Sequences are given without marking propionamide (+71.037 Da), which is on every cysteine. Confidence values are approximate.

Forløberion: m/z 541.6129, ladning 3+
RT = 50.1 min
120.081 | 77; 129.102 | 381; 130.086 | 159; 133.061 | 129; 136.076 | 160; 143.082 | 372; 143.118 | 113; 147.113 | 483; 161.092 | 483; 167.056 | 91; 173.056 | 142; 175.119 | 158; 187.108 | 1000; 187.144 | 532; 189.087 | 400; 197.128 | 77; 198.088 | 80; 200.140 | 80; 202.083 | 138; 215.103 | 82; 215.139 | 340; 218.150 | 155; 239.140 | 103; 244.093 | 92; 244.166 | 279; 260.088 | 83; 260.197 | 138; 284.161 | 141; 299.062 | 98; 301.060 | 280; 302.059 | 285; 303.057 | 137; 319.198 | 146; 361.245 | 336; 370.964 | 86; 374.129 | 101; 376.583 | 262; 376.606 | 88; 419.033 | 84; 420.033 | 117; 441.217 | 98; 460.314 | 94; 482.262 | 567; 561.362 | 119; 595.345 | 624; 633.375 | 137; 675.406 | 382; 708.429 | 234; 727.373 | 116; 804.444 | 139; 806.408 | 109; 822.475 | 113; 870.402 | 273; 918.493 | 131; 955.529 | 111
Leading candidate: STITSNTNENTVTLK
Estimated confidence: 99%
Modifications: none | Molecular formula: C66H115N19O28 | Monoisotopic mass: 1621.8159 Da | Mass error: +0.6 ppm | Matched intensity: 29% | Bond coverage: 9 of 14 | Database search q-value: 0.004
Marked peaks:
  129.102 y1-H2O
  130.086 y1-NH3
  147.113 y1
  161.092 a2
  189.087 b2
  260.197 y2
  284.161 b3-H2O
  361.245 y3
  460.314 y4
  561.362 y5
  675.406 y6
  804.444 y7
  918.493 y8

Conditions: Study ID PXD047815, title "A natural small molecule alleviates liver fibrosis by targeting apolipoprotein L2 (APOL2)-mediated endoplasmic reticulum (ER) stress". Sample source (organism): Homo sapiens. Experimental condition: strain: LX-2; material: cell lysate; treatment: TGF-β1. Digestion protease: trypsin. Acquired on Q Exactive with HCD.